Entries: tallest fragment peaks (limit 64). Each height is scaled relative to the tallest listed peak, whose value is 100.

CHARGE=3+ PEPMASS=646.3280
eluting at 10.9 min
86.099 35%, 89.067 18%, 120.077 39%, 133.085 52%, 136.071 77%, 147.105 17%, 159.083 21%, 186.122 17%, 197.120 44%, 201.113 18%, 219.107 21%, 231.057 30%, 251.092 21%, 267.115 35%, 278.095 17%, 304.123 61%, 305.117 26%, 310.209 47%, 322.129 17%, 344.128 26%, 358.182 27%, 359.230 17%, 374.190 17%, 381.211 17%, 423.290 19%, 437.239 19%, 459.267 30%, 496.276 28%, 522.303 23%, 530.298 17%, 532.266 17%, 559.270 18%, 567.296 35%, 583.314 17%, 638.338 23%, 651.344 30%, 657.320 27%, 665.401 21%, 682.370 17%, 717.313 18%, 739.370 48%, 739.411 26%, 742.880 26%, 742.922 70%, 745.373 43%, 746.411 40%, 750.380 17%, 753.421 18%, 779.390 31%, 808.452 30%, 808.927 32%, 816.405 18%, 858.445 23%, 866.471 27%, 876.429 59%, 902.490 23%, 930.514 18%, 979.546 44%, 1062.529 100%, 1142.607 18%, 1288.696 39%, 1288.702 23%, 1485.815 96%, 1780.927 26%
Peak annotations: 381.211 -> y3, 567.296 -> y4, 638.338 -> y5, 739.370 -> y6, 876.429 -> y7, 1062.529 -> y8, 1288.696 -> y10, 742.922 -> y12++, 858.445 -> y7-H2O, 304.123 -> b3-H2O, 86.099 -> immonium L/I
Candidates:
* ASYMPVLLWHTAWSFK (fairly confident, 90%)
PTMs: none
Chemical formula: C95H133N21O21S
Theoretical neutral mass: 1935.9706 Da
Mass error: -4.3 ppm
Cleavages seen: 8 of 15
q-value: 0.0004
Neutral mass: 1935.962 Da
Residues whose order the peaks leave open: A1-M4, P5-V6, S14-K16

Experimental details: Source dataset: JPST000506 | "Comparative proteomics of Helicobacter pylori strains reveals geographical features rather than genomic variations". Conditions of this sample: organism: Helicobacter pylori. Protein cleavage by trypsin.